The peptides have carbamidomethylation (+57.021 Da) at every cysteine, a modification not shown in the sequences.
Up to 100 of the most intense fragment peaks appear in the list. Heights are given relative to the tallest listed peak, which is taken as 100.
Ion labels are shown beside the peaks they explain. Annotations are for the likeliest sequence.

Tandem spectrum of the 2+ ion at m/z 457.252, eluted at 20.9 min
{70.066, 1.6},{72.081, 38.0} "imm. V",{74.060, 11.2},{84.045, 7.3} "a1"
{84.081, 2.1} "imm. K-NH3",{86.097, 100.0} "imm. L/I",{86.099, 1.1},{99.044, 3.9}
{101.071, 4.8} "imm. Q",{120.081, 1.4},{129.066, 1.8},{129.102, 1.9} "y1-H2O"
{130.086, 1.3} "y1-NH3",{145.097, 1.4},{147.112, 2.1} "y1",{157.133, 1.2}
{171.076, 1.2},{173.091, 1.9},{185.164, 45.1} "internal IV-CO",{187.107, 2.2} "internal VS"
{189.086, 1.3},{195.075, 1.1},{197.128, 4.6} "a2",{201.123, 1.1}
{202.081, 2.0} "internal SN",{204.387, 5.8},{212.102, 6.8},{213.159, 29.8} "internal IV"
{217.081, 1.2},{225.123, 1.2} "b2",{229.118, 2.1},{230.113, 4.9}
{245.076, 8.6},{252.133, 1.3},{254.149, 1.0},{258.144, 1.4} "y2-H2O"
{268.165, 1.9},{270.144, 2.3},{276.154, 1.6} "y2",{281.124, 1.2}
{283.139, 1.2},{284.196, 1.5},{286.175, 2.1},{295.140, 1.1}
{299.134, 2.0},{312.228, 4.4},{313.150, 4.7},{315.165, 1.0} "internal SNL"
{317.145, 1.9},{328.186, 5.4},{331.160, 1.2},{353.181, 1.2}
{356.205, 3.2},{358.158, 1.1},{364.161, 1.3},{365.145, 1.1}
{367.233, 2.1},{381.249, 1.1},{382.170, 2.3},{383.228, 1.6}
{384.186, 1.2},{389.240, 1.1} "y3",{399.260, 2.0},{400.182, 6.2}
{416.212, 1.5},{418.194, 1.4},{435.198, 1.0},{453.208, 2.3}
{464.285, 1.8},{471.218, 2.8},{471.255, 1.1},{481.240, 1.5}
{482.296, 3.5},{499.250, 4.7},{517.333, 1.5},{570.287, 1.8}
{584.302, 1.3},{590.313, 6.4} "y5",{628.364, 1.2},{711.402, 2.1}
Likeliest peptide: [Gln->pyro-Glu]-QIVSNLEK (50%) or [Gln->pyro-Glu]-QLVSNLEK (50%)
The I/L forms fit the peaks equally well.
Measured neutral mass: 912.489 Da

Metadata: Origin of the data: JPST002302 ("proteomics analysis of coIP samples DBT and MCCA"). The biological source of the sample is Mus musculus. Digestion protease: trypsin. Note that the data were acquired on Q Exactive with HCD fragmentation.